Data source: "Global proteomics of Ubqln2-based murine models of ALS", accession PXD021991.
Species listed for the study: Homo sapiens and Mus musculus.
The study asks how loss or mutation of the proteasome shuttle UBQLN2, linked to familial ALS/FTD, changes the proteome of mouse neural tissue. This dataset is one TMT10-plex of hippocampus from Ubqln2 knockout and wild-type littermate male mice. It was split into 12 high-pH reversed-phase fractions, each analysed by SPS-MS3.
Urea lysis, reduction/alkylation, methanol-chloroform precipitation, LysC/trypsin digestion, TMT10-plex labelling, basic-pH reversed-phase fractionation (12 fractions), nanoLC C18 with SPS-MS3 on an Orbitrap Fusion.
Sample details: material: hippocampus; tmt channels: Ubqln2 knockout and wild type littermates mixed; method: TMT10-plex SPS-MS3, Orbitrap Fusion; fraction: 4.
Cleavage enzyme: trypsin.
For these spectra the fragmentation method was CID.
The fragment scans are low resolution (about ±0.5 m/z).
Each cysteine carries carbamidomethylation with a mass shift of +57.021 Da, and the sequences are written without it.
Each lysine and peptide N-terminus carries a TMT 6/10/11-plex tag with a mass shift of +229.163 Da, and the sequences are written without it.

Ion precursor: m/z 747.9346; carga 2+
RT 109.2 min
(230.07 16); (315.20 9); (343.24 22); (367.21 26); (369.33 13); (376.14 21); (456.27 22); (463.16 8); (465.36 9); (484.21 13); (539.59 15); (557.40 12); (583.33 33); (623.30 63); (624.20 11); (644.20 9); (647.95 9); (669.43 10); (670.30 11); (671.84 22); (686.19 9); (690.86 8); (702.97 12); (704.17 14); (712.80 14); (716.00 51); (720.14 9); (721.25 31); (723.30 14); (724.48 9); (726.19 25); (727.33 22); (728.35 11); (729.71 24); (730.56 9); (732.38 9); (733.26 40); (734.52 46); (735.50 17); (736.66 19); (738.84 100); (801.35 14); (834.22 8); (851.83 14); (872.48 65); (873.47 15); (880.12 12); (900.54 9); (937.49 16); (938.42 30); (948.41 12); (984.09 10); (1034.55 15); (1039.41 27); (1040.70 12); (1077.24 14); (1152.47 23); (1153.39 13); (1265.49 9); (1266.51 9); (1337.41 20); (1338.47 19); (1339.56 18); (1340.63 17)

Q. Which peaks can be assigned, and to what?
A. 376.14 = y1, 463.16 = y2, 623.30 = y3, 938.42 = y6, 1039.41 = y7, 1152.47 = y8, 343.24 = b1, 456.27 = b2, 557.40 = b3, 872.48 = b6, 721.25 = y4-NH3, 315.20 = a1, 738.84 = p-H2O^2, 624.20 = y3 M+1, 873.47 = b6 M+1, 1153.39 = y8 M+1

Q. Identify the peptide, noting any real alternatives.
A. LLTSLDCSK (0.99)

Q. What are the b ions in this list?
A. b1, b2, b3 and b6.

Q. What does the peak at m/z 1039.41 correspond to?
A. The peak at m/z 1039.41 comes from y7, that is, the last 7 residues (TSLDCSK), charge 1+.

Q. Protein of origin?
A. BTB/POZ domain-containing protein KCTD4 (KCTD4, Q8WVF5, Homo sapiens), residues 238 to 246; number of other genes with the same peptide: 1.

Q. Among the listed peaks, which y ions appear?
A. y1, y2, y3, y6, y7 and y8.